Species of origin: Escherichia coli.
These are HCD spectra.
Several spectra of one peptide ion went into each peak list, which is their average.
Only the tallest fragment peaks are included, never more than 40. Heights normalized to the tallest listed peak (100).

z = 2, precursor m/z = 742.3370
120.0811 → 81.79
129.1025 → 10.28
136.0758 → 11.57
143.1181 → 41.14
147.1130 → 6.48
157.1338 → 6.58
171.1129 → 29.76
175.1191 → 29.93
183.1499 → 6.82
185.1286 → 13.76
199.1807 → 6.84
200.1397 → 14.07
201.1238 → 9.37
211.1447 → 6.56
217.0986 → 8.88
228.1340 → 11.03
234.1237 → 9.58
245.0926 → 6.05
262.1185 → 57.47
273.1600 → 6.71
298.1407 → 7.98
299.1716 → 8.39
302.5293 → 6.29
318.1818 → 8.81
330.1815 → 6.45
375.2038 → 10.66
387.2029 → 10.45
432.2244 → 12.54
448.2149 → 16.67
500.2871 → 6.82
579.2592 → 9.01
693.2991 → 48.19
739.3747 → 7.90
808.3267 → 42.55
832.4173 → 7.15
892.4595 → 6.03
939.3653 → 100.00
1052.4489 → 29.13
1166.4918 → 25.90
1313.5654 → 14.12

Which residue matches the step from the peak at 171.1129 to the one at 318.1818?
Delta = 147.0689; match: phenylalanine (F) (residue mass 147.0684).

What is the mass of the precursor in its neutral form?
1482.659 Da. Working: subtract the proton mass 1.00728 from the m/z, then multiply by 2.

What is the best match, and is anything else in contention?
#1 AVFNIMDNMGSER	confident, 99%

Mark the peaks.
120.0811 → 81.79 [immonium F]
129.1025 → 10.28 [unknown]
136.0758 → 11.57 [unknown]
143.1181 → 41.14 [a2]
147.1130 → 6.48 [unknown]
157.1338 → 6.58 [unknown]
171.1129 → 29.76 [b2]
175.1191 → 29.93 [y1]
183.1499 → 6.82 [unknown]
185.1286 → 13.76 [unknown]
199.1807 → 6.84 [unknown]
200.1397 → 14.07 [int NI-28]
201.1238 → 9.37 [unknown]
211.1447 → 6.56 [unknown]
217.0986 → 8.88 [unknown]
228.1340 → 11.03 [int NI]
234.1237 → 9.58 [int FN-28]
245.0926 → 6.05 [unknown]
262.1185 → 57.47 [int FN]
273.1600 → 6.71 [unknown]
298.1407 → 7.98 [unknown]
299.1716 → 8.39 [unknown]
302.5293 → 6.29 [unknown]
318.1818 → 8.81 [b3]
330.1815 → 6.45 [unknown]
375.2038 → 10.66 [int FNI]
387.2029 → 10.45 [unknown]
432.2244 → 12.54 [b4]
448.2149 → 16.67 [y4]
500.2871 → 6.82 [unknown]
579.2592 → 9.01 [y5]
693.2991 → 48.19 [y6]
739.3747 → 7.90 [unknown]
808.3267 → 42.55 [y7]
832.4173 → 7.15 [unknown]
892.4595 → 6.03 [unknown]
939.3653 → 100.00 [y8]
1052.4489 → 29.13 [y9]
1166.4918 → 25.90 [y10]
1313.5654 → 14.12 [y11]